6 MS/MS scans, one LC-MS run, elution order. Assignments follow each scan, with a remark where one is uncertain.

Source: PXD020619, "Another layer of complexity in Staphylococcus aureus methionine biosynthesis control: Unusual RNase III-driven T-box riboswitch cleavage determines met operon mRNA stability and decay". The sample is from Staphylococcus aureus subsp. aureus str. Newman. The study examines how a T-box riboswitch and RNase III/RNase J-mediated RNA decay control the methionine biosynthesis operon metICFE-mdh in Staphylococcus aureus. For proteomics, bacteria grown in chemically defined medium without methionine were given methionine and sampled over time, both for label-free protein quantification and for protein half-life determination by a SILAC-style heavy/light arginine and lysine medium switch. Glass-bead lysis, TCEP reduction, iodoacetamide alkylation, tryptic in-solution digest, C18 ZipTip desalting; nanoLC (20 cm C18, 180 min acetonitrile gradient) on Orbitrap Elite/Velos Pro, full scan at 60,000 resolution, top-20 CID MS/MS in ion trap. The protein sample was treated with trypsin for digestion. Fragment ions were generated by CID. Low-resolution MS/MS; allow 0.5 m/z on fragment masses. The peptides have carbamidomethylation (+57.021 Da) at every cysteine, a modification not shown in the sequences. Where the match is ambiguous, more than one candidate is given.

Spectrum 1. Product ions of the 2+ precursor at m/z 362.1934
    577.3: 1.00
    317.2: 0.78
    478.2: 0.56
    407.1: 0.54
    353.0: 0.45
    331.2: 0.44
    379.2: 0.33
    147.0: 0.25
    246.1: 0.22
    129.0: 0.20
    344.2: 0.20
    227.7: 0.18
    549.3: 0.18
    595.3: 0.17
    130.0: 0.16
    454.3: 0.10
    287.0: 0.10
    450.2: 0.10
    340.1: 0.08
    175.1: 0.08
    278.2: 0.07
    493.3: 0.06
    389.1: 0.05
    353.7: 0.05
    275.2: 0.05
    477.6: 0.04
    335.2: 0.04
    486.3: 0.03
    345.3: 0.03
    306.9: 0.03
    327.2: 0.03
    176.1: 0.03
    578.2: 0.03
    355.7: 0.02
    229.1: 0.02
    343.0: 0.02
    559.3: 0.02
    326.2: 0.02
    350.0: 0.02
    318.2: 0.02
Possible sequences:
#1 (pyro)-QGTHAVK [98%]
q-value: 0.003
Ion assignments: b6 = 577.3; y3 = 317.2; b5 = 478.2; b4 = 407.1; precursor-H2O++ = 353.0; y1 = 147.0; y2 = 246.1; y1-H2O = 129.0; y4++ = 227.7; a6 = 549.3; y6-NH3 = 595.3; y4 = 454.3; a5 = 450.2; y5++ = 278.2; b4-H2O = 389.1; y6++ = 306.9; b6 isotope = 578.2; y2-NH3 = 229.1; b6-H2O = 559.3

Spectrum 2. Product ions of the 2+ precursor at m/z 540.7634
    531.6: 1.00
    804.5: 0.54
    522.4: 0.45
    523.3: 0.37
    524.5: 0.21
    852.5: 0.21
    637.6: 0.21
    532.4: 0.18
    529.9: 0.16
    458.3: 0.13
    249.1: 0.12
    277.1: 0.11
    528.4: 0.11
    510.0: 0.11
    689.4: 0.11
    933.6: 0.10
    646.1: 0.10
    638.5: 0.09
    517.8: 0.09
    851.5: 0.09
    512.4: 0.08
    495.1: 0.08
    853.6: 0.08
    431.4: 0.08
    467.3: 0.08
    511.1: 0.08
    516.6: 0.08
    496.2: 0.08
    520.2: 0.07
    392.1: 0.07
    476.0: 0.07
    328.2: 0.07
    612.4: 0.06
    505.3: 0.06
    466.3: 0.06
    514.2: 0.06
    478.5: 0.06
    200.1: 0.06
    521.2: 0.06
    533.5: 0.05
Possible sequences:
#1 FEDEEVGKK [85%]
#2 anything else [15%]
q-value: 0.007
Ion assignments: precursor-H2O++ = 531.6; y7 = 804.5; a2 = 249.1; b2 = 277.1; y6 = 689.4; y8 = 933.6; y4 = 431.4; y8++ = 467.3; b3 = 392.1

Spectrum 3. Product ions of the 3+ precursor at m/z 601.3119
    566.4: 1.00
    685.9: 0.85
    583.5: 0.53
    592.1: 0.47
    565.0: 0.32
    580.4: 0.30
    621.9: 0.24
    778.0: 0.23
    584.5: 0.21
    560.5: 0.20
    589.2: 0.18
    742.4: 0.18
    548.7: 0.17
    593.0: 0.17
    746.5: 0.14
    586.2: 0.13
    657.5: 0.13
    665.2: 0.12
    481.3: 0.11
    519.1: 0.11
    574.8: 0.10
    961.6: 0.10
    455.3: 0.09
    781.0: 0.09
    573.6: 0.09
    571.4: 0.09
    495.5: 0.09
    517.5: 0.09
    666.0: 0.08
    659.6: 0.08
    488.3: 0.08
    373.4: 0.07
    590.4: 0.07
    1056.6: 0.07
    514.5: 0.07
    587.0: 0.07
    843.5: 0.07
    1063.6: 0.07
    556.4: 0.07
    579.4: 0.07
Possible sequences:
#1 DAPGFPVRAFAIKPSND [55%]
#2 anything else [45%]
Ion assignments: b13++ = 685.9; b11++ = 565.0; b12++ = 621.9; b15++ = 778.0; b15+++ = 519.1; b5 = 488.3; b11-H2O++ = 556.4

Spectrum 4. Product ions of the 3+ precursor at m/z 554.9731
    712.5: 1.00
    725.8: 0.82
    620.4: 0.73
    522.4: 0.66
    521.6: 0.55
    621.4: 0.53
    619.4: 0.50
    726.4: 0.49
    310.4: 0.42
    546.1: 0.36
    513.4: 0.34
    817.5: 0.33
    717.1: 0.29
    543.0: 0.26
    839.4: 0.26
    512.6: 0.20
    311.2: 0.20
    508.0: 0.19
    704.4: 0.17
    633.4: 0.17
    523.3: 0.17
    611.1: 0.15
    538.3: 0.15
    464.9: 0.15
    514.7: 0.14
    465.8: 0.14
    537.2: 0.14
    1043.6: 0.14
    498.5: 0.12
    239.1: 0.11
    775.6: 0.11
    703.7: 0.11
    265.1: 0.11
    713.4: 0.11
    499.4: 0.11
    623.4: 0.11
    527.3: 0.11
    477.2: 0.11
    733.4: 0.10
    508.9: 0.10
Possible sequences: unknown

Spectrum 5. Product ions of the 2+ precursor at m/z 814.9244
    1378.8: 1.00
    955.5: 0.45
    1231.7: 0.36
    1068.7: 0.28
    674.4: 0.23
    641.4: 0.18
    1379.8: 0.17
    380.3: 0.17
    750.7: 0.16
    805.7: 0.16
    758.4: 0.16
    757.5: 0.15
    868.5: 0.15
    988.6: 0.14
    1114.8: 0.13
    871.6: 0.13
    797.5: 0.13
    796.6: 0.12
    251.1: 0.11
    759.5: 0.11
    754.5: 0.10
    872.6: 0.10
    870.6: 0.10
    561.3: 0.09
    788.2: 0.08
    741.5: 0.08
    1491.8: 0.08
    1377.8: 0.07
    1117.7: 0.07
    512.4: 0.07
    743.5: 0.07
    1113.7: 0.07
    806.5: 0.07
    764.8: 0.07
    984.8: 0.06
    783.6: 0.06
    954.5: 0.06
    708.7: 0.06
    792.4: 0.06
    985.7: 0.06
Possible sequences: no confident match

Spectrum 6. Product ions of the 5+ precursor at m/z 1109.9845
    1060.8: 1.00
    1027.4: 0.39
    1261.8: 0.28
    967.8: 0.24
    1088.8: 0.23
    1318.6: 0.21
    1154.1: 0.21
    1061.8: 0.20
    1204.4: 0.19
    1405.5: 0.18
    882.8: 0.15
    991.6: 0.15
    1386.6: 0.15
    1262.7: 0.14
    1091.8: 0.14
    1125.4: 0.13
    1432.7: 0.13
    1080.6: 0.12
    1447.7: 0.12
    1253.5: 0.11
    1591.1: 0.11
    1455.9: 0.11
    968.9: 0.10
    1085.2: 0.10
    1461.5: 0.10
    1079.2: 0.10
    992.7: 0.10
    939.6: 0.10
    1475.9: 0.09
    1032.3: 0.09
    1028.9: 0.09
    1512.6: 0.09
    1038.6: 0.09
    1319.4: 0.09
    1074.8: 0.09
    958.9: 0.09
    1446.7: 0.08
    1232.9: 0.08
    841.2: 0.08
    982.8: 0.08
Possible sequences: none found